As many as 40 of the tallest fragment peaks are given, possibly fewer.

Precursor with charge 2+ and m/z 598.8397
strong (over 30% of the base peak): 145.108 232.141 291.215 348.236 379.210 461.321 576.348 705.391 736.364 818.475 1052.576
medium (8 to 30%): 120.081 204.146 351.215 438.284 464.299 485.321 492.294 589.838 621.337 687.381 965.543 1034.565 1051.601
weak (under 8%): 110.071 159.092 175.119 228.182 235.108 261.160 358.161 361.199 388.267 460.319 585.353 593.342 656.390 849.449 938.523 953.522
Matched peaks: {"120.081": "immonium F", "145.108": "intact tag", "204.146": "a1", "232.141": "b1", "261.160": "int FL", "291.215": "y1", "348.236": "y2", "351.215": "a2", "358.161": "int LED", "361.199": "b2-H2O", "379.210": "b2", "461.321": "y3", "464.299": "a3", "492.294": "b3", "576.348": "y4", "589.838": "precursor-H2O(2+)", "593.342": "a4", "621.337": "b4", "687.381": "y5-H2O", "705.391": "y5", "736.364": "b5", "818.475": "y6", "849.449": "b6", "965.543": "y7"}
Peptide call: [+144.1021]-SFLEDLGK[+144.1021], near certain
Molecular formula: C49[13C]6H89N11[15N]2O16
Calculated mass: 1195.6692 Da
Mass error: -3.7 ppm
Matched intensity: 79%
Backbone bonds with an ion: 7 of 7
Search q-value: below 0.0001
Source protein: Cytosolic 5'-nucleotidase 1B (Nt5c1b, Q91YE9)

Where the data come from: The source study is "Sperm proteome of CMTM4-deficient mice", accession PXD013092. Organism(s): Mus musculus. Recorded for this sample: material: sperm; itraq mix: Cmtm4 knockout and wild type. The peptides result from digestion with trypsin. Acquired on Q Exactive.